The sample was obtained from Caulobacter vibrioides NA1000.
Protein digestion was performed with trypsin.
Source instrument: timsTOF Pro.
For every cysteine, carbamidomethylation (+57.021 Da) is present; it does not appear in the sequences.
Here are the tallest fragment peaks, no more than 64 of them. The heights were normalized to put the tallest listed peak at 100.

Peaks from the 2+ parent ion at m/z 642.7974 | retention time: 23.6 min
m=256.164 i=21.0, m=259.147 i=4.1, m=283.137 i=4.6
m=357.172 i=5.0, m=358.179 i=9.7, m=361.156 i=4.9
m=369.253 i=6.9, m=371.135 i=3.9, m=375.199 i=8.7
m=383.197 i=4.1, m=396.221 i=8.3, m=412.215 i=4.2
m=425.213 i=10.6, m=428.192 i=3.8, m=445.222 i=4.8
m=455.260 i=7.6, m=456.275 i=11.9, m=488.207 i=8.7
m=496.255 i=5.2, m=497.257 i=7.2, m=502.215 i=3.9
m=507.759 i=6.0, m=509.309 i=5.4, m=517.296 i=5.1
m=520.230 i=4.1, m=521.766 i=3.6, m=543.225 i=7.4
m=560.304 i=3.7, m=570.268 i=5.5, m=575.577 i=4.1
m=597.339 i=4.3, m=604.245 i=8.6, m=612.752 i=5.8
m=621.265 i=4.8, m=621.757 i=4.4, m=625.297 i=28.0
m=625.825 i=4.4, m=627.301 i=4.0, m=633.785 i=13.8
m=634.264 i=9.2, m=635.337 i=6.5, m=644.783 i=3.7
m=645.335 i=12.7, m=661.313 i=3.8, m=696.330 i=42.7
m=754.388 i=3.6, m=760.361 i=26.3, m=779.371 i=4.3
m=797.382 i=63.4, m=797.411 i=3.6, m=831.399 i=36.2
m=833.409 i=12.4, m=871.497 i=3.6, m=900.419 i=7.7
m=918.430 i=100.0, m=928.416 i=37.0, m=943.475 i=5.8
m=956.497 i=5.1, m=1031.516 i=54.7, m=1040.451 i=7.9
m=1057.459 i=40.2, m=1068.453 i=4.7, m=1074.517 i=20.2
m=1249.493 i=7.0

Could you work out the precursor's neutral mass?
A neutral mass of 1283.580 Da follows from (m/z − 1.00728) × 2.

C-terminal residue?
Arginine, symbol R.

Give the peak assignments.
{"425.213": "y3", "496.255": "y4", "625.297": "y5", "696.330": "y6", "797.382": "y7", "928.416": "y8", "1057.459": "y9", "357.172": "b4", "779.371": "y7-H2O", "1040.451": "y9-NH3", "520.230": "y9-H2O++", "633.785": "precursor-H2O++"}

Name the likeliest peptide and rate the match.
#1 GAVEMTAEAYSR [99%]

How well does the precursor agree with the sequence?
The m/z calculates to 642.7981, so the error is -1.1 ppm.

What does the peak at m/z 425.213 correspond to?
m/z 425.213 is y3: the last 3 residues (YSR), charge 1+.

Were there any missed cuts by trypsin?
No site was missed.

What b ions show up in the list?
b4.